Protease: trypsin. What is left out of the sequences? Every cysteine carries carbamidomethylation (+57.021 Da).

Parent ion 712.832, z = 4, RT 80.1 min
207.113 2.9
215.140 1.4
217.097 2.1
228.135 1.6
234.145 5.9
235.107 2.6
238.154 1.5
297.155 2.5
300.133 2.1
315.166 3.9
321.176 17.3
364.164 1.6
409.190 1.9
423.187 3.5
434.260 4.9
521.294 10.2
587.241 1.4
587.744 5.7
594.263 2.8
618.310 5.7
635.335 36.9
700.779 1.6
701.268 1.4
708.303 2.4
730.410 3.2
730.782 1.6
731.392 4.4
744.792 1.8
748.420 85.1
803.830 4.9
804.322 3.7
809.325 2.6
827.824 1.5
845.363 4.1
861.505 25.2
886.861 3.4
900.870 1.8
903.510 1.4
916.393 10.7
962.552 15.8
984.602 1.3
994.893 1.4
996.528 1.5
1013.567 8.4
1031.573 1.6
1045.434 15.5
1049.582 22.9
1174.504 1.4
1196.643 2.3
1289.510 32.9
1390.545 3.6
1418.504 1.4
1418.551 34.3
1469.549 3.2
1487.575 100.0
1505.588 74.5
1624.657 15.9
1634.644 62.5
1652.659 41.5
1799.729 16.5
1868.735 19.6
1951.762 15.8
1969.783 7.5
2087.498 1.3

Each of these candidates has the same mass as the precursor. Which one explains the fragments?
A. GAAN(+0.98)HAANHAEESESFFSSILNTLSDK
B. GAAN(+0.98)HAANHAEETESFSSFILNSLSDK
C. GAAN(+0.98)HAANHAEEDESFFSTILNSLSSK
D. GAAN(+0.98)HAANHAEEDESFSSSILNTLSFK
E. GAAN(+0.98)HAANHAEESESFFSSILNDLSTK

Select C (GAAN(+0.98)HAANHAEEDESFFSTILNSLSSK).

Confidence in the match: 85%
Annotation: y2 = 234.15 | y3 = 321.18 | y4 = 434.26 | y5 = 521.29 | y6 = 635.34 | y7 = 748.42 | y8 = 861.51 | y9 = 962.55 | y10 = 1049.58 | y11 = 1196.64 | b7 = 594.26 | b8 = 708.30 | b9 = 845.36 | b9(2+) = 423.19 | b10 = 916.39 | b11 = 1045.43 | b12 = 1174.50 | b12(2+) = 587.74 | b13 = 1289.51 | b14 = 1418.55 | b15 = 1505.59 | b16 = 1652.66 | b17 = 1799.73 | y6-NH3 = 618.31 | y7-H2O = 730.41 | y7-NH3 = 731.39 | y10-H2O = 1031.57 | b14-H2O(2+) = 700.78 | b14-NH3(2+) = 701.27 | b15-H2O = 1487.58 | b15-NH3(2+) = 744.79 | b16-H2O = 1634.64 | b18-H2O = 1868.74 | b19-H2O = 1969.78 | a16 = 1624.66 | internal-SF-CO = 207.11 | internal-TI = 215.14 | internal-SF-H2O = 217.10 | internal-LN = 228.14 | internal-SF = 235.11 | internal-LNS-H2O = 297.16 | internal-LNS = 315.17